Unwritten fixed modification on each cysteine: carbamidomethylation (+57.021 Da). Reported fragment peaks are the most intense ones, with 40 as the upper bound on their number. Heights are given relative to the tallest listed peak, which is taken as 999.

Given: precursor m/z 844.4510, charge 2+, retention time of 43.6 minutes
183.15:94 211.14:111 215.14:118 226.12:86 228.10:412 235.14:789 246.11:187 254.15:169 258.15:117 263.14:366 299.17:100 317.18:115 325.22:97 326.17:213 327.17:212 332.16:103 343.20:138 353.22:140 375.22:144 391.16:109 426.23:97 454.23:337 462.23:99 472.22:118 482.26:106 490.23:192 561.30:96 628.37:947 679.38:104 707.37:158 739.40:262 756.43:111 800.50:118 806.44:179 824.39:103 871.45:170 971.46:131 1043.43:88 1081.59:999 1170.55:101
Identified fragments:
m/z 375.22: y3
m/z 628.37: y6
m/z 756.43: y7
m/z 871.45: y8
m/z 1081.59: y10
m/z 263.14: b2
m/z 258.15: y2-H2O
m/z 739.40: y7-NH3
m/z 490.23: b5-H2O
m/z 235.14: a2
m/z 183.15: PL-CO internal
m/z 211.14: PL internal
m/z 226.12: QP internal
m/z 228.10: TGS-H2O internal
m/z 246.11: TGS internal
m/z 254.15: PGV internal
m/z 326.17: PLD internal
m/z 353.22: PGVV internal
m/z 454.23: PLDQ internal
m/z 482.26: PGVVE internal
What it could be:
1) YVTGSVPLDQPGVVEK, 0.90
PTMs: none
Molecular formula: C76H122N18O25
Theoretical neutral mass: 1686.8829 Da
Precursor error: +2.7 ppm
Share of listed intensity explained: 71%
Cleavages seen: 6 of 15
From protein: Uncharacterized protein (LMXM_07_0220, E9AL32)
Species: Leishmania mexicana
Precursor neutral mass: 1686.887 Da
Order not shown by the fragments: Y1-V2, T3-V6, P7-L8, P11-V13, V14-K16

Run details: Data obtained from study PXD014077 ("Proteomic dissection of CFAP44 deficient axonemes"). The analysed material came from Leishmania mexicana MHOM/GT/2001/U1103. Sample conditions: strain: MHOM/GT/2001/U1103 Cas9 T7; material: flagellar skeletons (axonemes) of promastigotes; genotype: parental (Cas9 T7); extract: detergent- and salt-insoluble flagellar skeleton fraction. Enzyme: trypsin. Recorded with HCD fragmentation (instrument: Q Exactive).